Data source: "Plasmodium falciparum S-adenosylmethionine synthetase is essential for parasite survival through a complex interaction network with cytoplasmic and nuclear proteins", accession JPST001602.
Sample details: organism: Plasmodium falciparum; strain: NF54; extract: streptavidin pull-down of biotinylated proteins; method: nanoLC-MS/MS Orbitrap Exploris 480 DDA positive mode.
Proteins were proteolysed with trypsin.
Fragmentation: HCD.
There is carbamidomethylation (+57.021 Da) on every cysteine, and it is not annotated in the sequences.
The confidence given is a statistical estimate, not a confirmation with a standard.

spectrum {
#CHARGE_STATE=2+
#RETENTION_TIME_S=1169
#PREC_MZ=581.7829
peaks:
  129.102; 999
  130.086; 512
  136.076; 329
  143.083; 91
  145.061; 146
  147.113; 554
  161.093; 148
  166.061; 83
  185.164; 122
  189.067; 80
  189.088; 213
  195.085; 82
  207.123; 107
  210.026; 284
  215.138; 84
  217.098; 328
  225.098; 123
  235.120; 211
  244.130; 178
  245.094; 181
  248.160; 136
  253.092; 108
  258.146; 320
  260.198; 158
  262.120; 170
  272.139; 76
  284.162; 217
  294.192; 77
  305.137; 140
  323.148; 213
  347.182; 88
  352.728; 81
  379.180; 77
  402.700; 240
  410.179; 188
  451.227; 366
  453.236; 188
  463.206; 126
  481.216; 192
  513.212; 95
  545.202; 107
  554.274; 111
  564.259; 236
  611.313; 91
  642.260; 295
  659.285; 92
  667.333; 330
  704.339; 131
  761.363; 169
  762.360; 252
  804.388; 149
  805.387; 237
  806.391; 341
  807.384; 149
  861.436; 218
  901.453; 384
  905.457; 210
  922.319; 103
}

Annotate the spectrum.
y1-H2O = 129.102 | y1-NH3 = 130.086 | Y immonium = 136.076 | y1 = 147.113 | b2-NH3 = 245.094 | y2 = 260.198 | b2 = 262.120 | y6^2+ = 402.700 | y7^2+ = 451.227 | PHYD internal = 513.212 | HYDE internal = 545.202 | PHYDE internal = 642.260 | y5 = 667.333 | y6 = 804.388 | y7 = 901.453

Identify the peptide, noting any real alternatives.
1. FNPHYDEIK, probability 99%

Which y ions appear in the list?
y1, y2, y5, y6 and y7.

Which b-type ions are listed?
b2.

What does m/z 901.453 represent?
That peak, m/z 901.453, is y7: the last 7 residues (PHYDEIK), charge 1+.

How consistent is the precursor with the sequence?
From the calculated m/z, 581.7800, an error of +5.0 ppm follows.